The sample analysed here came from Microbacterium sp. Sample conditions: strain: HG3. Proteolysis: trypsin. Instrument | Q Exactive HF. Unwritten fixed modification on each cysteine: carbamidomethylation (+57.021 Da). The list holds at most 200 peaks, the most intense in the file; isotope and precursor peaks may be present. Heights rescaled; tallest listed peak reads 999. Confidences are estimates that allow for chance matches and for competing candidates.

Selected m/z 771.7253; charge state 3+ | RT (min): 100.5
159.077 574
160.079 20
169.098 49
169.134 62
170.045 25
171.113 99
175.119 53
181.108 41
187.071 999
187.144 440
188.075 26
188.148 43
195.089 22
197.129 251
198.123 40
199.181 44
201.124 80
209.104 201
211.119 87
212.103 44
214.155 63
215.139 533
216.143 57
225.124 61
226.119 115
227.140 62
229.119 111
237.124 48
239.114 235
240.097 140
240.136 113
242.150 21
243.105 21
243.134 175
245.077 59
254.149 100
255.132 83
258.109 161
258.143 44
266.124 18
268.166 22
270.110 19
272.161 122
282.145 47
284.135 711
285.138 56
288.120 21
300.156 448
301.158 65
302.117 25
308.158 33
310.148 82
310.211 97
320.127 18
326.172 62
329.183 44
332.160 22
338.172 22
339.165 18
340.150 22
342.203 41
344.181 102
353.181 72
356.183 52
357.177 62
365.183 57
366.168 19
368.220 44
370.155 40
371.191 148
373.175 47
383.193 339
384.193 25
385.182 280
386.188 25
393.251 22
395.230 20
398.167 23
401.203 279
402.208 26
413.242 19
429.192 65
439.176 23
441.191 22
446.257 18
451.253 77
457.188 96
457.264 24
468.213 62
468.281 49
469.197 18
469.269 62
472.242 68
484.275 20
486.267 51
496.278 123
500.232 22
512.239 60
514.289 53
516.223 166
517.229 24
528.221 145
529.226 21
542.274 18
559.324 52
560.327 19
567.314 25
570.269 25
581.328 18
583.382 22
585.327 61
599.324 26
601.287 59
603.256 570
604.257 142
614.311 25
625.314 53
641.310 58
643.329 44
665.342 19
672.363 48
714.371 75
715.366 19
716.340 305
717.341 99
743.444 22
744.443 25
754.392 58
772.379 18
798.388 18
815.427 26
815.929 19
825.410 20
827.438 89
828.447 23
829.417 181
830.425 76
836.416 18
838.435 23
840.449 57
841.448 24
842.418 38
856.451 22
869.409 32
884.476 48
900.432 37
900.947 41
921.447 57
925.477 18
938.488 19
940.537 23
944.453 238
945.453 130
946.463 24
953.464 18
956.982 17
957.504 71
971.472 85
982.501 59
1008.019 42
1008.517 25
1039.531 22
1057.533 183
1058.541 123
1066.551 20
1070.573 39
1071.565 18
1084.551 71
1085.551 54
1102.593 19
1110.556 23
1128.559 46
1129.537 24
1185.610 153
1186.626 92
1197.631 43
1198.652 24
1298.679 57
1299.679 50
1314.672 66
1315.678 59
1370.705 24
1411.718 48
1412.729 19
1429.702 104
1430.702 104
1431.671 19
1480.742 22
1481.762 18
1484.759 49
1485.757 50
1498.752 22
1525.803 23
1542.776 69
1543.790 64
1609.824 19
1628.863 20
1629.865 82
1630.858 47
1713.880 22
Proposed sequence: GELTLEQLDEKLDLLSMTHAG (99%)
Molecular formula: C99H165N25O36S; Bond coverage: 16 of 20; Stretches of unproven order: G1-E2, E10-K11, H19-G21
Peak assignments: 284.135: y3+ | 385.182: y4+ | 516.223: y5+ | 603.256: y6+ | 716.340: y7+ | 829.417: y8+ | 944.453: y9+ | 1057.533: y10+ | 1314.672: y12+ | 1429.702: y13+ | 1542.776: y14+ | 956.982: y17++ | 187.071: b2+ | 300.156: b3+ | 401.203: b4+ | 514.289: b5+ | 643.329: b6+ | 884.476: b8+ | 1484.759: b13+ | 266.124: y3-H2O+ | 1039.531: y10-H2O+ | 282.145: b3-H2O+ | 383.193: b4-H2O+ | 496.278: b5-H2O+ | 625.314: b6-H2O+ | 1110.556: b20-H2O++ | 159.077: a2+ | 272.161: a3+ | 181.108: int. HA-CO | 187.144: int. LT-CO | 197.129: int. LT-H2O | 201.124: int. LS | 209.104: int. HA | 211.119: int. TH-CO | 214.155: int. QL-CO | 215.139: int. LT | 225.124: int. EL-H2O | 229.119: int. LD | 239.114: int. TH | 240.097: int. EQ-H2O | 240.136: int. EK-H2O | 242.150: int. QL | 243.134: int. EL | 245.077: int. DE | 258.109: int. EQ | 258.143: int. EK | 302.117: int. SMT-H2O | 320.127: int. SMT | 326.172: int. ELT-H2O | 342.203: int. LDL | 344.181: int. ELT | 353.181: int. LEQ-H2O | 357.177: int. QLD | 370.155: int. MTH | 371.191: int. LEQ | 373.175: int. DEK | 441.191: int. MTHA | 457.188: int. SMTH | 457.264: int. ELTL | 472.242: int. TLEQ | 484.275: int. LEQL | 160.079: a2+ iso1 | 188.075: b2+ iso1 | 188.148: int. LT-CO iso1 | 216.143: int. LT iso1 | 285.138: y3+ iso1 | 301.158: b3+ iso1 | 384.193: b4-H2O+ iso1 | 386.188: y4+ iso1 | 402.208: b4+ iso1 | 517.229: y5+ iso1 | 604.257: y6+ iso1 | 717.341: y7+ iso1 | 830.425: y8+ iso1 | 945.453: y9+ iso1 | 946.463: y9+ iso2 | 1058.541: y10+ iso1 | 1315.678: y12+ iso1 | 1430.702: y13+ iso1 | 1485.757: b13+ iso1 | 1543.790: y14+ iso1